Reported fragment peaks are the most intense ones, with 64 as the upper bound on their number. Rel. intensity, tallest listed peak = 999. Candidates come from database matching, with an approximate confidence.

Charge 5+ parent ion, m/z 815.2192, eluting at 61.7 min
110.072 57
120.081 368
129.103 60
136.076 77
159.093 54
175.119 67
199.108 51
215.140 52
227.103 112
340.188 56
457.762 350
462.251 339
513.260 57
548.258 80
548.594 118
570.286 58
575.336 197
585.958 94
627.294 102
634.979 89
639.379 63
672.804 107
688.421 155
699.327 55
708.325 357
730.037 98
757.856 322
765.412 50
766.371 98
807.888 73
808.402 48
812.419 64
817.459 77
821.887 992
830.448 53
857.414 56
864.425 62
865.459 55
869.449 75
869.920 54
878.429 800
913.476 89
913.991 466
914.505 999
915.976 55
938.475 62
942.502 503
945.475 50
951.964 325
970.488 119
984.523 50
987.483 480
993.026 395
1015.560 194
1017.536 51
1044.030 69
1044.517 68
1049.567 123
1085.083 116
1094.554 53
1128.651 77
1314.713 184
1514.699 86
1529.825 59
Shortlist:
#1 IDFHNPDRAYDAVQLFALTGPAESKGEITPELLGVMR as its M+1 isotope (highly likely)
Mods: none
Formula: C182H284N48O56S
Calculated mass: 4070.0572 Da
Backbone bonds with an ion: 22 of 36
Source protein: Guanine nucleotide-binding protein G(z) subunit alpha (GNAZ, P19086)
Precursor neutral mass: 4071.060 Da (M+1 peak)
Residues whose order the peaks leave open: I1-N5, P6-D11, A22-E23, S24-K25, G26-E27, G34-M36
Peak identities:
110.072 57 imm H
120.081 368 imm F
129.103 60 ?
136.076 77 imm Y
159.093 54 ?
175.119 67 y(1)
199.108 51 internal TP
215.140 52 internal LT
227.103 112 internal PE
340.188 56 internal PEL
457.762 350 y(8)^2+
462.251 339 y(4)
513.260 57 ?
548.258 80 b(14)^3+
548.594 118 b(14)^3+ isotope
570.286 58 internal PAESKG
575.336 197 y(5)
585.958 94 b(15)^3+
627.294 102 b(5)
634.979 89 b(16)^3+
639.379 63 ?
672.804 107 b(11)^2+
688.421 155 y(6)
699.327 55 b(12)-H2O^2+
708.325 357 b(12)^2+
730.037 98 b(19)^3+
757.856 322 b(13)^2+
765.412 50 ?
766.371 98 ?
807.888 73 ?
808.402 48 ?
812.419 64 ?
817.459 77 y(7)
821.887 992 b(14)^2+
830.448 53 ?
857.414 56 ?
864.425 62 ?
865.459 55 y(16)^2+
869.449 75 ?
869.920 54 b(15)-NH3^2+
878.429 800 b(15)^2+
913.476 89 ?
913.991 466 y(17)^2+
914.505 999 y(8)
915.976 55 ?
938.475 62 ?
942.502 503 y(18)^2+
945.475 50 ?
951.964 325 b(16)^2+
970.488 119 ?
984.523 50 y(19)-NH3^2+
987.483 480 b(17)^2+
993.026 395 y(19)^2+
1015.560 194 y(9)
1017.536 51 ?
1044.030 69 b(18)^2+
1044.517 68 ?
1049.567 123 y(20)^2+
1085.083 116 y(21)^2+
1094.554 53 b(19)^2+
1128.651 77 y(10)
1314.713 184 y(12)
1514.699 86 b(13)
1529.825 59 y(14)

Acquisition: The specimen is from Homo sapiens. Enzyme used for proteolysis: trypsin. The peptide ions were fragmented by HCD.